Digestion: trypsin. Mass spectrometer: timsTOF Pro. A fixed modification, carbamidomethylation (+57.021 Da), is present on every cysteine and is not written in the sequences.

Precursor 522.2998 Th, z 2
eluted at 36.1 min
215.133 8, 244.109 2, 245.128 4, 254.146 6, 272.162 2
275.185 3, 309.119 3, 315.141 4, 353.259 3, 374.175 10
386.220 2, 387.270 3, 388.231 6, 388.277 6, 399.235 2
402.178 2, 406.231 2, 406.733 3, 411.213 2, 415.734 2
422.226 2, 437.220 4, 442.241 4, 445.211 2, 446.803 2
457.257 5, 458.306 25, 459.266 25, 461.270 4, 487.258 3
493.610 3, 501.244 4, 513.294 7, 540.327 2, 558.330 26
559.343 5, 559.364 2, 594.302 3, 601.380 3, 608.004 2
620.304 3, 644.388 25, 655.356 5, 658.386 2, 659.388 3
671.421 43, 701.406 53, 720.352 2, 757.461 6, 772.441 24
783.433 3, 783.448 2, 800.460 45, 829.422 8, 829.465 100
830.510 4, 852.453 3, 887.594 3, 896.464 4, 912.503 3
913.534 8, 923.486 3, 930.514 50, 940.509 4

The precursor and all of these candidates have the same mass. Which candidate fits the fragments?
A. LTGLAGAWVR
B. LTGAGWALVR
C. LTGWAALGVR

Option B.

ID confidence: fairly high
Marked peaks: 829.465 y8, 701.406 y6, 930.514 y9, 458.306 y4, 644.388 y5, 772.441 y7, 513.294 precursor-H2O++, 254.146 b3-H2O, 315.141 int AGW, 387.270 y3, 912.503 y9-H2O, 244.109 int GW, 272.162 b3
Probably mixed in: MLELVANVR, charge 2, m/z 522.80; its peaks: 374.175 b3, 388.231 y3, 459.266 y4, 487.258 b4, 558.330 y5, 671.421 y6, 800.460 y7